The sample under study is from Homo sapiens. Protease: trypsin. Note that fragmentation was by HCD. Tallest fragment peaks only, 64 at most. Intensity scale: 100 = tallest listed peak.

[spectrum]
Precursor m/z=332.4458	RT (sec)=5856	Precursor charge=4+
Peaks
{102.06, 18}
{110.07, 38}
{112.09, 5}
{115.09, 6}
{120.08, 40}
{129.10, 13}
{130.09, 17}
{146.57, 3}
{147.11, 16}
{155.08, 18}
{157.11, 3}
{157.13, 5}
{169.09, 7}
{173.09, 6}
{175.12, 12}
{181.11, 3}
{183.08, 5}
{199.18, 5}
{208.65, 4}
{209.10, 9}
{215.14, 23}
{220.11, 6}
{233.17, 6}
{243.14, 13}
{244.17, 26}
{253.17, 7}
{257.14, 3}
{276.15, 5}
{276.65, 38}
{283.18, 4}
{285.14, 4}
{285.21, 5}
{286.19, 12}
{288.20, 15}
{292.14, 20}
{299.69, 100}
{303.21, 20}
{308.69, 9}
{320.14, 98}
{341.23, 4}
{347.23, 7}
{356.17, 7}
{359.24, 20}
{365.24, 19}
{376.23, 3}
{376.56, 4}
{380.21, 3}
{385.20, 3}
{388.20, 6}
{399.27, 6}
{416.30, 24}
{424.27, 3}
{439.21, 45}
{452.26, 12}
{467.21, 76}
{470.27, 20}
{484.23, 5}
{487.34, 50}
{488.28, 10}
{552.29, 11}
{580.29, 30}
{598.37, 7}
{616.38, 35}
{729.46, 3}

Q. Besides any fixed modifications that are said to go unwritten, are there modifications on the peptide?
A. No reportable modification.

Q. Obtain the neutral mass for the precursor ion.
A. From (m/z − 1.00728) × 4 we get 1325.754 Da.

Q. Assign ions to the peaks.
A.
102.06 a1
110.07 immonium H
112.09 immonium R-17
120.08 immonium F
129.10 y1-18
130.09 y1-17
147.11 y1
173.09 a2
181.11 int(AH-28)
183.08 b2-18
208.65 y3(2+)
209.10 int(AH)
215.14 int(LE-28)
243.14 int(LE)
244.17 y4(2+)
257.14 int(HF-28)
285.14 int(HF)
285.21 y2-18
286.19 y2-17
299.69 y5-18(2+)
303.21 y2
308.69 y5(2+)
320.14 b3-18
341.23 int(ALR)
356.17 int(AHF)
365.24 y6(2+)
376.23 y9(3+)
376.56 y9(3+)+i
399.27 y3-17
416.30 y3
467.21 b4-18
470.27 int(EALR)
487.34 y4
580.29 b5-18
598.37 y5-18
616.38 y5
729.46 y6

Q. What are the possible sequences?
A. EAHFLLEALRK - secure

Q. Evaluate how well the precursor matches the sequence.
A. Expected m/z 332.4437; deviation +6.4 ppm.

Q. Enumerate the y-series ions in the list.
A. y1, y2, y3, y4, y5, y6 and y9.

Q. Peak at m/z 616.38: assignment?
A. The peak at m/z 616.38 is y5: the last 5 residues (EALRK), charge 1+.

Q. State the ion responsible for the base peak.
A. Ion y5-18(2+) is the peak at m/z 299.69: the last 5 residues (EALRK), charge 2+ after loss of water.